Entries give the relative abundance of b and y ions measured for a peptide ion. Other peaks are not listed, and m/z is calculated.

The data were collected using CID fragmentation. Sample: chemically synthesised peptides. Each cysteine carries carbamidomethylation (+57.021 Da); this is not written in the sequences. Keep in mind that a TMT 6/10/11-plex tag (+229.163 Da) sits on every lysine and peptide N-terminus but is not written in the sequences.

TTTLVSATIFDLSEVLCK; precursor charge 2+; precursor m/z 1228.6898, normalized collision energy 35
376.276:37 y1,
432.266:3 b2,
533.313:13 b3,
536.306:32 y2,
646.397:57 b4,
649.390:20 y3,
670.360:10 y9++,
726.902:10 y10++,
745.466:78 b5,
748.459:35 y4,
832.498:47 b6,
856.461:12 y13++,
877.501:7 y5,
903.535:38 b7,
905.995:12 y14++,
962.537:19 y15++,
964.534:50 y6,
1004.583:39 b8,
1013.061:13 y16++,
1063.584:13 y17++,
1077.618:100 y7,
1117.667:29 b9,
1192.645:76 y8,
1264.735:15 b10,
1339.713:89 y9,
1379.762:53 b11,
1452.797:41 y10,
1492.846:20 b12,
1553.845:52 y11,
1579.878:15 b13,
1624.882:28 y12,
1708.921:11 b14,
1711.914:84 y13,
1807.989:14 b15,
1810.982:28 y14,
1921.073:8 b16,
1924.066:16 y15

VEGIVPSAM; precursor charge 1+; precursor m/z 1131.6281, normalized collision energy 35
329.239:2 b1,
405.180:2 y4,
458.281:13 b2,
515.303:25 b3,
628.387:59 b4,
727.455:100 b5,
803.397:1 y8,
824.508:2 b6,
911.540:6 b7,
982.577:13 b8

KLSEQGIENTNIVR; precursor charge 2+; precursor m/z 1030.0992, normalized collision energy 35
387.271:6 y3,
501.314:6 y4,
572.309:2 y10++,
587.428:96 b1,
602.362:15 y5,
607.879:11 b7++,
636.831:2 y11++,
672.400:38 b8++,
700.512:53 b2,
716.405:92 y6,
729.422:17 b9++,
779.946:11 b10++,
787.544:21 b3,
836.967:64 b11++,
845.448:30 y7,
893.509:72 b12++,
916.587:79 b4,
943.043:51 b13++,
958.532:13 y8,
1015.553:38 y9,
1044.645:32 b5,
1101.667:26 b6,
1143.612:60 y10,
1214.751:40 b7,
1272.654:30 y11,
1343.793:81 b8,
1359.686:85 y12,
1457.836:28 b9,
1472.770:100 y13,
1558.884:6 b10,
1672.927:11 b11,
1786.011:19 b12,
1885.079:64 b13

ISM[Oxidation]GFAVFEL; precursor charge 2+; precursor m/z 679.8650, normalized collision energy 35
261.145:5 y2,
343.254:9 b1,
408.213:30 y3,
430.286:2 b2,
507.281:21 y4,
577.322:5 b3,
578.318:12 y5,
634.343:5 b4,
781.412:14 b5,
782.408:5 y7,
852.449:28 b6,
951.517:100 b7,
1016.476:9 y9,
1098.586:28 b8

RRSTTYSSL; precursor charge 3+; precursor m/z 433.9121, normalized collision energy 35
132.102:16 y1,
219.134:22 y2,
271.690:4 b2++,
306.166:2 y3,
365.730:2 b4++,
386.271:7 b1,
416.254:22 b5++,
497.785:36 b6++,
541.301:49 b7++,
542.372:31 b2,
570.277:44 y5,
584.817:100 b8++

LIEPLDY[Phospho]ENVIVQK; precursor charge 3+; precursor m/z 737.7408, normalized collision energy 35
302.205:1 y3++,
343.254:6 b1,
358.747:6 y4++,
376.276:67 y1,
408.281:1 y5++,
456.338:9 b2,
465.303:1 y6++,
504.334:44 y2,
585.381:15 b3,
603.403:53 y3,
651.339:5 y8++,
682.434:12 b4,
708.852:7 y9++,
716.487:100 y4,
765.394:2 y10++,
795.518:11 b5,
813.921:5 y11++,
815.555:5 y5,
878.442:6 y12++,
910.545:10 b6,
929.598:12 y6,
934.984:2 y13++,
1058.641:1 y7,
1153.574:4 b7,
1282.617:4 b8,
1396.660:2 b9,
1495.728:4 b10

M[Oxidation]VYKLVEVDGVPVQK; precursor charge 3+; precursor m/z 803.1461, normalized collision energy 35
350.731:4 y4++,
376.276:19 y1,
377.206:6 b1,
400.266:2 y5++,
486.290:2 y7++,
498.801:2 b4++,
504.334:8 y2,
555.343:6 b5++,
603.403:6 y3,
604.878:15 b6++,
639.337:2 b3,
649.880:2 y10++,
669.399:28 b7++,
700.456:70 y4,
706.422:2 y11++,
718.933:26 b8++,
776.446:100 b9++,
804.957:6 b10++,
854.491:60 b11++,
856.545:72 y6,
885.050:4 y12++,
903.018:4 b12++,
952.552:4 b13++,
966.582:8 y13++,
971.572:21 y7,
996.595:2 b4,
1016.116:6 y14++,
1016.581:8 b14++,
1070.641:9 y8,
1199.683:6 y9,
1707.976:2 b11

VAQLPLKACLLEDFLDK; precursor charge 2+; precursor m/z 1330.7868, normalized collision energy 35
376.276:19 y1,
400.276:16 b2,
491.303:18 y2,
528.334:52 b3,
604.387:16 y3,
611.350:4 y8++,
640.429:6 b8++,
641.418:63 b4,
720.444:13 b9++,
726.884:3 y10++,
738.471:1 b5,
751.455:100 y4,
776.986:2 b10++,
833.528:3 b11++,
851.555:13 b6,
866.482:24 y5,
955.563:4 b13++,
962.055:8 y12++,
995.525:14 y6,
1010.581:79 y13++,
1029.097:22 b14++,
1067.123:11 y14++,
1085.639:15 b15++,
1108.609:17 y7,
1131.153:6 y15++,
1143.153:94 b16++,
1166.671:64 y16++,
1208.813:59 b7,
1221.693:24 y8,
1279.850:35 b8

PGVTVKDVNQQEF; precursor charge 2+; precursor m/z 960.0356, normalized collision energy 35
384.244:5 b2,
483.313:10 b3,
520.847:6 b6++,
578.361:50 b7++,
584.361:10 b4,
618.825:2 y8++,
627.895:9 b8++,
665.289:3 y5,
683.429:5 b5,
684.916:15 b9++,
718.883:2 y10++,
748.945:34 b10++,
764.357:3 y6,
768.417:2 y11++,
796.928:4 y12++,
812.975:39 b11++,
877.496:100 b12++,
879.384:14 y7,
1040.687:7 b6,
1155.714:20 b7,
1236.642:11 y8,
1254.782:7 b8,
1335.711:7 y9,
1368.825:7 b9,
1436.758:9 y10,
1496.884:2 b10,
1535.827:2 y11,
1592.848:1 y12

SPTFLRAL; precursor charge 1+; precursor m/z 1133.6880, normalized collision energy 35
317.202:3 b1,
359.240:2 y3,
472.324:5 y4,
515.303:13 b3,
619.393:10 y5,
662.371:50 b4,
720.440:2 y6,
775.455:57 b5,
817.493:36 y7,
931.556:100 b6,
1002.593:55 b7

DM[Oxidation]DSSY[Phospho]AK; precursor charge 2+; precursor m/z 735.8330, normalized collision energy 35
345.197:23 b1,
376.276:15 y1,
432.707:2 y5++,
447.313:9 y2,
490.220:2 y6++,
492.233:5 b2,
607.260:68 b3,
690.343:12 y3,
777.375:8 y4,
781.324:2 b5,
864.407:100 y5,
979.434:8 y6,
1024.353:2 b6,
1095.390:11 b7,
1126.469:15 y7

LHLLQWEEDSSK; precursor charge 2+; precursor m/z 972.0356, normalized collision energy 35
343.254:26 b1,
376.276:13 y1,
463.308:8 y2,
480.313:52 b2,
550.340:100 y3,
593.397:51 b3,
665.367:23 y4,
706.481:51 b4,
732.383:2 y10++,
784.401:1 b11++,
794.409:35 y5,
800.912:25 y11++,
834.540:62 b5,
923.452:40 y6,
1020.619:22 b6,
1109.531:73 y7,
1149.662:24 b7,
1237.590:37 y8,
1278.704:14 b8,
1350.674:67 y9,
1393.731:74 b9,
1463.758:30 y10,
1480.763:5 b10,
1567.795:4 b11,
1600.817:26 y11

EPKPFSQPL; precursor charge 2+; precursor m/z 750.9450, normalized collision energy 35
229.155:3 y2,
357.213:2 y3,
359.213:13 b1,
455.792:2 b4++,
529.326:6 b5++,
571.842:3 y8++,
572.842:9 b6++,
591.314:1 y5,
636.871:100 b7++,
685.398:8 b8++,
688.366:6 y6,
813.523:7 b3,
1057.645:2 b5,
1142.677:20 y8,
1144.677:2 b6,
1272.735:8 b7